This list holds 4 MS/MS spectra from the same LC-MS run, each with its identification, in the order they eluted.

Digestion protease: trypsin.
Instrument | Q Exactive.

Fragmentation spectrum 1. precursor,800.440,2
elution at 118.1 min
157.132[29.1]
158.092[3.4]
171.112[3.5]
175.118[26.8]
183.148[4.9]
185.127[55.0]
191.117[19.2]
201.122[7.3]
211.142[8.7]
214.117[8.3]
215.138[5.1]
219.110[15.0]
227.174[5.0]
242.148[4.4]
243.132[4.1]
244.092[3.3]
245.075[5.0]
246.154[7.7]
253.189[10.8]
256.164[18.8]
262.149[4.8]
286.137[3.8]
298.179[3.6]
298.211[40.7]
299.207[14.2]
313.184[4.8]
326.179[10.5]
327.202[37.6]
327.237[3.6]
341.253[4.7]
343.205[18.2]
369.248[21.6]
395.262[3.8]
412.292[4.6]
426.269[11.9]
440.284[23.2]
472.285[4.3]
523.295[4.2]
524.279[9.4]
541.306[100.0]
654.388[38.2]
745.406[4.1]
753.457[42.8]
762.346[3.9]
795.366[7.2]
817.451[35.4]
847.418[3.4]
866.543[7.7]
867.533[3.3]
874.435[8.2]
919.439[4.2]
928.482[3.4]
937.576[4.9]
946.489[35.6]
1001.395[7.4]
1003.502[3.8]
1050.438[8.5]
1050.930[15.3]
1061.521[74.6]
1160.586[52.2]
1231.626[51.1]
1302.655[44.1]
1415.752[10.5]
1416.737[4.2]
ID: ALIAAVDEYIPTPAR
P(correct): 99%
Cleavages seen: 11 of 14
Residues the ladder does not order: A1-L2, D7-E8, P11-T12
Peak identities: 157.132 a2 | 158.092 y1-NH3 | 171.112 int. AV | 175.118 y1 | 183.148 int. IP-CO | 185.127 b2 | 211.142 int. IP | 227.174 int. LI | 242.148 int. AAV | 245.075 int. DE | 246.154 y2 | 256.164 int. IAA | 286.137 int. AVD | 298.211 b3 | 326.179 y3-NH3 | 341.253 a4 | 343.205 y3 | 369.248 b4 | 412.292 a5 | 440.284 b5 | 523.295 y5-H2O | 524.279 y5-NH3 | 541.306 y5 | 817.451 y7 | 946.489 b9 | 1061.521 y9 | 1160.586 y10 | 1231.626 y11 | 1302.655 y12 | 1415.752 y13

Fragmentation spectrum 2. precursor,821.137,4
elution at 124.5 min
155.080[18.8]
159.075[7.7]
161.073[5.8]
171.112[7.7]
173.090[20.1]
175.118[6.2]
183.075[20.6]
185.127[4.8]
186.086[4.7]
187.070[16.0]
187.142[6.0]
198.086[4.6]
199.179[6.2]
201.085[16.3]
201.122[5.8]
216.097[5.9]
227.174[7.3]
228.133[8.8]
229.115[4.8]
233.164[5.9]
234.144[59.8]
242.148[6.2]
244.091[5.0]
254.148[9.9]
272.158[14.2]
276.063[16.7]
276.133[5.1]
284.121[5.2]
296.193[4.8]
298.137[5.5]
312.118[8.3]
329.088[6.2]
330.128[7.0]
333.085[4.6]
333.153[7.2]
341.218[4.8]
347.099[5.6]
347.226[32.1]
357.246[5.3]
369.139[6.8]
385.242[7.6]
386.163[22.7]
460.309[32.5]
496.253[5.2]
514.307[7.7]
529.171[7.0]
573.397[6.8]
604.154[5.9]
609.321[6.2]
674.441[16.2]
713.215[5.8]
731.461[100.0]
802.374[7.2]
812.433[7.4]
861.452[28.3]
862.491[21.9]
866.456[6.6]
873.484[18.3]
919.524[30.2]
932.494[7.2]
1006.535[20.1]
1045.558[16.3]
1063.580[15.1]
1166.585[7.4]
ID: EAESC(cam)DC(cam)LQGFQISHSLGGGTGAGMGTLLISK
P(correct): 90%
Cleavages seen: 9 of 31
Residues the ladder does not order: E1-A2, S4-A23, G24-M25, S31-K32
Peak identities: 159.075 int. GT | 171.112 int. LG | 173.090 a2 | 183.075 b2-H2O | 186.086 int. QG | 198.086 int. GGT-H2O | 199.179 int. LL-CO | 201.085 b2 | 201.122 int. IS | 216.097 int. GGT | 227.174 int. LL | 228.133 int. LGG | 234.144 y2 | 242.148 int. LQ | 254.148 int. GTL-H2O | 272.158 int. GTL | 276.063 int. C(cam)D | 276.133 int. FQ | 312.118 b3-H2O | 330.128 b3 | 333.153 int. QGF | 347.226 y3 | 385.242 int. GTLL | 460.309 y4 | 573.397 y5 | 674.441 y6 | 731.461 y7 | 919.524 y9

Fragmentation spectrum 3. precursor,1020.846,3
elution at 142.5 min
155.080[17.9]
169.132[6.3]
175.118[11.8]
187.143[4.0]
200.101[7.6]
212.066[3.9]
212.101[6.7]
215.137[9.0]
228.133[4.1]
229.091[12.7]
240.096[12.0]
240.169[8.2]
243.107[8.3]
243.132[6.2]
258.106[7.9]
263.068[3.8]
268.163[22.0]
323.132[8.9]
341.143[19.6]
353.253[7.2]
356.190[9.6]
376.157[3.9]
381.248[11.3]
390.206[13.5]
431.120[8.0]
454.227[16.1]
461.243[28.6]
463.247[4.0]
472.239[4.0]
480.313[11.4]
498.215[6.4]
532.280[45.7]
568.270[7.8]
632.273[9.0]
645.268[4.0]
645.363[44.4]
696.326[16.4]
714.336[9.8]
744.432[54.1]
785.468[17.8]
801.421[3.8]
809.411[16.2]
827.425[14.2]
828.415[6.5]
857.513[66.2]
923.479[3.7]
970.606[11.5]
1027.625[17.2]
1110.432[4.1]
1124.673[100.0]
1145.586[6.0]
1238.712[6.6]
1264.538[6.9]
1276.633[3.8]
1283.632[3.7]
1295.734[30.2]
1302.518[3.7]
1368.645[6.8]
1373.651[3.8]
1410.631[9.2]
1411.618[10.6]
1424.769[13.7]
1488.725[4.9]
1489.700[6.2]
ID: EQTLNQILTEM(ox)DGFEGNPGIIVIAATNR
P(correct): 99%
Cleavages seen: 17 of 27
Residues the ladder does not order: E1-Q2, T3-L4, N5-Q6, L8-F14, T26-N27
Peak identities: 155.080 int. PG | 175.118 y1 | 187.143 int. TL-CO | 212.101 int. NP | 215.137 int. TL | 228.133 int. LN | 240.096 b2-H2O | 243.107 int. NQ | 258.106 b2 | 263.068 int. M(ox)D | 268.163 int. PGI | 341.143 b3-H2O | 356.190 int. LNQ | 381.248 int. PGII | 390.206 y3 | 454.227 b4-H2O | 461.243 y4 | 472.239 b4 | 480.313 int. PGIIV | 532.280 y5 | 568.270 b5-H2O | 645.363 y6 | 696.326 b6-H2O | 714.336 b6 | 744.432 y7 | 809.411 b7-H2O | 827.425 b7 | 857.513 y8 | 923.479 b8-NH3 | 970.606 y9 | 1027.625 y10 | 1124.673 y11 | 1238.712 y12 | 1295.734 y13 | 1368.645 b12-CH4SO | 1424.769 y14

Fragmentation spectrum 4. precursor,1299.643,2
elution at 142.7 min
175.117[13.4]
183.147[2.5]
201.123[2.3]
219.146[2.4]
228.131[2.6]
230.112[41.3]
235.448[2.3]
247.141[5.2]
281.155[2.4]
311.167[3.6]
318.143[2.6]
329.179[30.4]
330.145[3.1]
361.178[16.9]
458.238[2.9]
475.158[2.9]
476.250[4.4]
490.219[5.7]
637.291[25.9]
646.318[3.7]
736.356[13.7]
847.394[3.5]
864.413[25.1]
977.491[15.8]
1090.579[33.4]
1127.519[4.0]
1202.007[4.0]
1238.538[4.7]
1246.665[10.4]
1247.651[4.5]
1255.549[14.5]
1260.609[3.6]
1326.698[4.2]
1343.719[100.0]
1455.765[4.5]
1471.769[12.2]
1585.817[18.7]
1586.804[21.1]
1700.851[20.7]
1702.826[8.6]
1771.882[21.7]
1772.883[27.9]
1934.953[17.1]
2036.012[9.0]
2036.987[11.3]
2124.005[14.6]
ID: TQVFSTYADNQPGVLIQVFEGER
P(correct): 99%
Cleavages seen: 19 of 22
Residues the ladder does not order: T1-Q2, G13-V14, G21-E22
Peak identities: 175.117 y1 | 219.146 int. VF-CO | 228.131 int. QV | 230.112 b2 | 247.141 int. VF | 311.167 b3-H2O | 329.179 b3 | 361.178 y3 | 458.238 b4-H2O | 476.250 b4 | 490.219 y4 | 637.291 y5 | 646.318 b6-H2O | 736.356 y6 | 847.394 y7-NH3 | 864.413 y7 | 977.491 y8 | 1090.579 y9 | 1238.538 b11-NH3 | 1246.665 y11 | 1255.549 b11 | 1326.698 y12-NH3 | 1343.719 y12 | 1471.769 y13 | 1585.817 y14 | 1700.851 y15 | 1771.882 y16 | 1772.883 y16 13C | 1934.953 y17 | 2036.012 y18